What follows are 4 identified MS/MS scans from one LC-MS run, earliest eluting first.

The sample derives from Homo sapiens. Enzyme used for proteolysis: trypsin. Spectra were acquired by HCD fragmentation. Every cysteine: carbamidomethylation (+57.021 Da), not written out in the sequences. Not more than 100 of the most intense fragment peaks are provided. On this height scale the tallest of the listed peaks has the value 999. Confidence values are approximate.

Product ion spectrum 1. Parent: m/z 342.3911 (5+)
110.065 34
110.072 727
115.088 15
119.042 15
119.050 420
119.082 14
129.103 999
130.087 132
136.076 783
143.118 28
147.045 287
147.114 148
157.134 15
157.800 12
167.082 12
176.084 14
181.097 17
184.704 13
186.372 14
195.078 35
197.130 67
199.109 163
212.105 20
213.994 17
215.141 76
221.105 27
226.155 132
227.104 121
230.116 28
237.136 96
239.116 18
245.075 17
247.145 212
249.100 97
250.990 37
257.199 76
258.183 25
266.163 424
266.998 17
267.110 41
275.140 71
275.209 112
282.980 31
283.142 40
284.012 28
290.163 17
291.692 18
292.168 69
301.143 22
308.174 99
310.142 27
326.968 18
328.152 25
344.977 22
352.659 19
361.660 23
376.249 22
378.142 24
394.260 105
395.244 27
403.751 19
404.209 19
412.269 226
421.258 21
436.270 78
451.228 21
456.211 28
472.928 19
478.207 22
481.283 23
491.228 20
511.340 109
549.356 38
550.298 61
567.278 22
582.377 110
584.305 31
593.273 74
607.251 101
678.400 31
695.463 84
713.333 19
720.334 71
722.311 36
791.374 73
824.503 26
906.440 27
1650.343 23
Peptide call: YKPETQHELAVHKK
Reliability: 99%
Error: +5.1 ppm
Cleavages seen: 9 of 13
Observed mass: 1706.919 Da
Residues whose order the peaks leave open: Y1-K2, P3-Q6
Annotation: 110.07 -> immonium H | 129.10 -> y1-H2O | 130.09 -> y1-NH3 | 136.08 -> immonium Y | 147.11 -> y1 | 257.20 -> y2-H2O | 258.18 -> y2-NH3 | 275.14 -> b2-NH3 | 275.21 -> y2 | 291.69 -> y5++ | 292.17 -> b2 | 308.17 -> internal AVH | 310.14 -> internal PET-H2O | 328.15 -> internal PET | 394.26 -> y3-H2O | 395.24 -> y3-NH3 | 403.75 -> y7-H2O++ | 412.27 -> y3 | 421.26 -> internal LAVH | 436.27 -> internal AVHK | 456.21 -> internal PETQ | 472.93 -> y12+++ | 481.28 -> y8++ | 511.34 -> y4 | 582.38 -> y5 | 593.27 -> internal PETQH | 695.46 -> y6 | 722.31 -> internal PETQHE | 824.50 -> y7

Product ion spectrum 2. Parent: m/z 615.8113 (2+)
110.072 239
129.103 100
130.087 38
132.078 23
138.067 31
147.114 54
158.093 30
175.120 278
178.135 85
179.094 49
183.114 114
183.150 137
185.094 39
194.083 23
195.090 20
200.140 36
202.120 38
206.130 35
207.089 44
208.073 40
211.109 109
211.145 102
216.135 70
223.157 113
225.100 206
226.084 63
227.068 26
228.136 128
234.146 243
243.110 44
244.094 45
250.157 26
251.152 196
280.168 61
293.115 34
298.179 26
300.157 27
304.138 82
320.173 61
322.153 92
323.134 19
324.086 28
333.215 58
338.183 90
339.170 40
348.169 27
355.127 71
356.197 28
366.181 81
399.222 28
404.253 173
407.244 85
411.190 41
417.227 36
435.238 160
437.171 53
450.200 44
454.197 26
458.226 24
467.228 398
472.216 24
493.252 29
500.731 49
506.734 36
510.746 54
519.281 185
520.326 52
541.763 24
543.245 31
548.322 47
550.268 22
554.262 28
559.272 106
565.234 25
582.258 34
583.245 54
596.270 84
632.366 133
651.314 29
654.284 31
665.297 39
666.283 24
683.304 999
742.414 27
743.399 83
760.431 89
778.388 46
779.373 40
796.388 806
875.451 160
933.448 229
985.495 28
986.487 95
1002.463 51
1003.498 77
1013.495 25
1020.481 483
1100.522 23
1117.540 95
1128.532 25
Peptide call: LPSHLSEYER
Reliability: 99%
Error: +3.2 ppm
Cleavages seen: 8 of 9
Observed mass: 1229.608 Da
Residues whose order the peaks leave open: Y8-E9
Annotation: 110.07 -> immonium H | 158.09 -> y1-NH3 | 175.12 -> y1 | 183.15 -> a2 | 185.09 -> internal PS | 207.09 -> internal SH-H2O | 211.15 -> b2 | 223.16 -> internal HL-CO | 225.10 -> internal SH | 251.15 -> internal HL | 280.17 -> b3-H2O | 293.12 -> internal EY | 298.18 -> b3 | 320.17 -> internal SHL-H2O | 322.15 -> internal PSH | 338.18 -> internal SHL | 407.24 -> a4 | 417.23 -> b4-H2O | 435.24 -> b4 | 450.20 -> y3-NH3 | 458.23 -> y7-H2O++ | 467.23 -> y3 | 510.75 -> y8++ | 520.33 -> a5 | 548.32 -> b5 | 550.27 -> y9-H2O++ | 559.27 -> y9++ | 596.27 -> y4 | 651.31 -> internal PSHLSE | 665.30 -> y5-H2O | 666.28 -> y5-NH3 | 683.30 -> y5 | 796.39 -> y6 | 933.45 -> y7 | 1002.46 -> y8-H2O | 1020.48 -> y8 | 1117.54 -> y9

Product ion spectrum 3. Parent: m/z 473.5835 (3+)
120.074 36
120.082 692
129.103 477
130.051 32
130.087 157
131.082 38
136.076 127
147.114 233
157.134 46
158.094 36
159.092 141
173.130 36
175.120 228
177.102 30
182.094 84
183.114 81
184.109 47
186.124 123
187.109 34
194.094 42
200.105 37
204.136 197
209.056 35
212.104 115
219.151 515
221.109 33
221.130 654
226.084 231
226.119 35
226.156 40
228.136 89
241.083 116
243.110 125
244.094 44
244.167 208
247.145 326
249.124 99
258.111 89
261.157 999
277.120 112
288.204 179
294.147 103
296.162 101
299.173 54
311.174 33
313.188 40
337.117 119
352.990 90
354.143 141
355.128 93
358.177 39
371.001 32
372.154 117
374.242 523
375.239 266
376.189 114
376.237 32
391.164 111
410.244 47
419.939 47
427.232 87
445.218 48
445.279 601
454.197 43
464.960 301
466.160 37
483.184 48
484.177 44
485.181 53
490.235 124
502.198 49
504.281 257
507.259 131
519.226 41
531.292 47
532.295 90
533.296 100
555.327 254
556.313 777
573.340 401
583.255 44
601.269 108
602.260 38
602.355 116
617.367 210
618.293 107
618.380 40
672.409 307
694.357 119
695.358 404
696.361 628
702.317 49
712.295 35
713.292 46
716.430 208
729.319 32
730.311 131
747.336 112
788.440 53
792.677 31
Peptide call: VFENQEVQAIGGK
Reliability: 99%
Error: +6.0 ppm
Cleavages seen: 11 of 12
Observed mass: 1417.729 Da
Residues whose order the peaks leave open: V1-F2
Annotation: 120.08 -> immonium F | 129.10 -> y1-H2O | 130.09 -> y1-NH3 | 131.08 -> y3++ | 147.11 -> y1 | 186.12 -> y2-H2O | 187.11 -> y2-NH3 | 200.11 -> internal QA | 204.14 -> y2 | 219.15 -> a2 | 226.08 -> internal EN-H2O | 228.14 -> internal VQ | 243.11 -> internal NQ | 244.09 -> internal EN | 247.15 -> b2 | 249.12 -> internal FE-CO | 258.11 -> internal QE | 261.16 -> y3 | 277.12 -> internal FE | 299.17 -> internal VQA | 313.19 -> internal QAI | 354.14 -> internal ENQ-H2O | 358.18 -> b3-H2O | 372.15 -> internal ENQ | 374.24 -> y4 | 376.19 -> b3 | 391.16 -> internal FEN | 445.28 -> y5 | 490.24 -> b4 | 519.23 -> internal FENQ | 556.31 -> y6-NH3 | 573.34 -> y6 | 601.27 -> b5-NH3 | 618.29 -> b5 | 672.41 -> y7 | 729.32 -> b6-H2O | 730.31 -> b6-NH3 | 747.34 -> b6

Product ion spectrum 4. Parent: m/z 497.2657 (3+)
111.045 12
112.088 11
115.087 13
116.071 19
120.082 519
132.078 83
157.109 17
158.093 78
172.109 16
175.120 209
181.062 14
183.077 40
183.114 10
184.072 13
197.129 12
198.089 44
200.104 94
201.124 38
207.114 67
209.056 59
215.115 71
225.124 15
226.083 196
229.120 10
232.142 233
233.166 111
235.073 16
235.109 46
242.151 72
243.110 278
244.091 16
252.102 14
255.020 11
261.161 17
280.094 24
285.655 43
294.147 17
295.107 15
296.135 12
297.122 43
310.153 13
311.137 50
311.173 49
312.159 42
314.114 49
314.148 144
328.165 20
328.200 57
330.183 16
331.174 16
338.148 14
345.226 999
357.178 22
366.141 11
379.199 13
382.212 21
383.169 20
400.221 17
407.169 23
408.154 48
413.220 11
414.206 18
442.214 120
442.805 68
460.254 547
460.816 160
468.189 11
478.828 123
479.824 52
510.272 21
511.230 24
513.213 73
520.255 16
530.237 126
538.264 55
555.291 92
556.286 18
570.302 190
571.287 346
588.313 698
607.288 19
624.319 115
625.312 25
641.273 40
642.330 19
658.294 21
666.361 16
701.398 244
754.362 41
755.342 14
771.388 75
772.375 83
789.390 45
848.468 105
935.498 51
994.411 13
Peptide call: NQAQISFIQDIGR
Reliability: 99%
Error: +4.5 ppm
Cleavages seen: 10 of 12
Observed mass: 1488.775 Da
Residues whose order the peaks leave open: N1-Q2, Q4-I5
Annotation: 112.09 -> immonium R-NH3 | 120.08 -> immonium F | 157.11 -> y1-H2O | 158.09 -> y1-NH3 | 172.11 -> internal QA-CO | 175.12 -> y1 | 183.11 -> internal IS-H2O | 200.10 -> internal QA | 201.12 -> internal IS | 207.11 -> internal SF-CO | 215.12 -> a2 | 226.08 -> b2-NH3 | 229.12 -> internal DI | 232.14 -> y2 | 233.17 -> internal FI-CO | 235.11 -> internal SF | 242.15 -> internal QI | 243.11 -> b2 | 261.16 -> internal FI | 285.66 -> y5-H2O++ | 296.14 -> b3-H2O | 297.12 -> b3-NH3 | 314.15 -> b3 | 328.17 -> internal QAQ | 328.20 -> y3-NH3 | 345.23 -> y3 | 357.18 -> internal IQD | 400.22 -> internal AQIS | 460.25 -> y4 | 538.26 -> b5-NH3 | 555.29 -> b5 | 570.30 -> y5-H2O | 571.29 -> y5-NH3 | 588.31 -> y5 | 624.32 -> b6-H2O | 642.33 -> b6 | 701.40 -> y6 | 771.39 -> b7-H2O | 789.39 -> b7 | 848.47 -> y7 | 935.50 -> y8